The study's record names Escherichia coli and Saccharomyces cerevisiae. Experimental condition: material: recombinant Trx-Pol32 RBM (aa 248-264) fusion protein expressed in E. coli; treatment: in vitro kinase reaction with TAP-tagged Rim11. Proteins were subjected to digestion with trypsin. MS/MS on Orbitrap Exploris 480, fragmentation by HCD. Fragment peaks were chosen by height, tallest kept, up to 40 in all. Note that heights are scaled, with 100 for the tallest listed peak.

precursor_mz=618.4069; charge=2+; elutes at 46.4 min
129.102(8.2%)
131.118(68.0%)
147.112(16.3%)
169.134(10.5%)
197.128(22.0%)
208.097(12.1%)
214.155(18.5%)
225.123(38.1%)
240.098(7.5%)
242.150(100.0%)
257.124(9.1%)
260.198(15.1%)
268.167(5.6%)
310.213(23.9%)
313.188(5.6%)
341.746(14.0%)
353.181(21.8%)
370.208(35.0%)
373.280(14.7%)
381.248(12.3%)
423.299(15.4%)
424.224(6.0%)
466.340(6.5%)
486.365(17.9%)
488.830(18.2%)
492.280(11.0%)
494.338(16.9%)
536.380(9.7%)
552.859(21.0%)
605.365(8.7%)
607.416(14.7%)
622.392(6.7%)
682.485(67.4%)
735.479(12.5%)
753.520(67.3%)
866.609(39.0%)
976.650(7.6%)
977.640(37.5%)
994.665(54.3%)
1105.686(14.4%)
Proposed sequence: LQQIAPVLLLK
Confidence in the match: 99%
Other contenders: none found
PTMs: none | Elemental formula: C59H106N14O14 | Mass error: -1.7 ppm | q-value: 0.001 | Protein match: Fe(3+) dicitrate-binding periplasmic protein FecB (fecB, P15028) | Measured neutral mass: 1234.799 Da | Peptide ends: one end was not made by the enzyme | Order not fixed by the main ion series: L1-Q2, P6-V7
Peak annotations:
| m/z | ion |
|---|---|
| 129.102 | y1-H2O |
| 147.112 | y1 |
| 169.134 | int. PV-CO |
| 197.128 | int. PV |
| 214.155 | a2 |
| 225.123 | b2-NH3 |
| 242.150 | b2 |
| 257.124 | int. QQ |
| 260.198 | y2 |
| 268.167 | int. APV |
| 310.213 | int. PVL |
| 313.188 | int. QIA |
| 341.746 | y6++ |
| 353.181 | b3-NH3 |
| 370.208 | b3 |
| 373.280 | y3 |
| 381.248 | int. IAPV |
| 423.299 | int. PVLL |
| 486.365 | y4 |
| 536.380 | int. PVLLL |
| 682.485 | y6 |
| 753.520 | y7 |
| 866.609 | y8 |
| 977.640 | y9-NH3 |
| 994.665 | y9 |